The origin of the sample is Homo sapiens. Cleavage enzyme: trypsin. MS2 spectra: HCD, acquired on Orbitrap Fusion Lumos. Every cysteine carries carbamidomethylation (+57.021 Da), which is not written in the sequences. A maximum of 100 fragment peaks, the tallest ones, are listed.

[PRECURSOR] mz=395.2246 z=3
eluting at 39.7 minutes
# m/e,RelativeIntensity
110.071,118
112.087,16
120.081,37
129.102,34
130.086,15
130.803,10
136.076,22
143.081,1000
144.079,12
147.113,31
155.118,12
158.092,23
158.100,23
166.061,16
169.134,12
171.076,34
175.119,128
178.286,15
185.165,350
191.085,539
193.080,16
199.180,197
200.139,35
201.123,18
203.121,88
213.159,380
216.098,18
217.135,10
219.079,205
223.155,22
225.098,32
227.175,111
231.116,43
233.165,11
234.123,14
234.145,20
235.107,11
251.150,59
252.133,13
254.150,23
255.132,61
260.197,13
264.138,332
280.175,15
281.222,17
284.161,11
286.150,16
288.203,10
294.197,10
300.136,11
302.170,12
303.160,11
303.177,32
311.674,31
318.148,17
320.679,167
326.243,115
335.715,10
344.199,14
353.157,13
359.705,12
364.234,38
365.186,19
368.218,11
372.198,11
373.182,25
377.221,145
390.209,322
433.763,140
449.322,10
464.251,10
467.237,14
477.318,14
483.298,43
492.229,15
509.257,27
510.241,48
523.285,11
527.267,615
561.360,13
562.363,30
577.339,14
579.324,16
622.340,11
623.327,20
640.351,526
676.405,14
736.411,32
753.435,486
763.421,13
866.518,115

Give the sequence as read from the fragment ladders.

The precursor ion (m/z 395.2246, charge 3+) has a neutral mass of 1182.652 Da.

Series: y; read from: C-terminus; start: water plus a proton (19.018):
y1 175.119: +156.101 = R
y2 303.177: +128.058 = Q
y3 390.209: +87.032 = S
y4 527.267: +137.058 = H
y5 640.351: +113.084 = L/I
y6 753.435: +113.084 = L/I
y7 866.518: +113.083 = L/I
From the final y ion to the full peptide (MH+): 317.14 = a gap of unknown composition

b ladder, read from the N-terminal end, beginning with a proton (1.007):
b2 219.079: +218.072 = possibly A + M(+15.99), or M + S
b3 318.148: +99.069 = V

That gives (218.072 Da)VLLLHSQR; these steps do not settle the rest. Mass does not tell L from I, so L stands for either.

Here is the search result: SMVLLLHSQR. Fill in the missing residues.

218.072 Da is SM, whose residues add up to 218.073.
Its calculated mass is 1182.654 Da, and the precursor gives 1182.652.

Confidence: 99%
Peak annotations:
ion	m/z
y1	175.12
y2	303.18
y3	390.21
y4	527.27
y4++	264.14
y5	640.35
y5++	320.68
y6	753.44
y6++	377.22
y7	866.52
y7++	433.76
y8++	483.30
b2	219.08
b3	318.15
y1-NH3	158.09
y2-NH3	286.15
y3-H2O	372.20
y3-NH3	373.18
y4-H2O	509.26
y4-NH3	510.24
y4-H2O++	255.13
y5-H2O	622.34
y5-NH3	623.33
y5-H2O++	311.67
y6-NH3	736.41
y6-H2O++	368.22
b3-H2O	300.14
a2	191.09
internal VL-CO	185.17
internal LL-CO	199.18
internal MV-CO	203.12
internal VL	213.16
internal SQ	216.10
internal LH-CO	223.16
internal HS	225.10
internal LL	227.18
internal MV	231.12
internal LH	251.15
internal VLL	326.24
internal MVL	344.20
internal HSQ	353.16
internal LLH	364.23
internal LLLH	477.32
immonium H	110.07
immonium R-NH3	112.09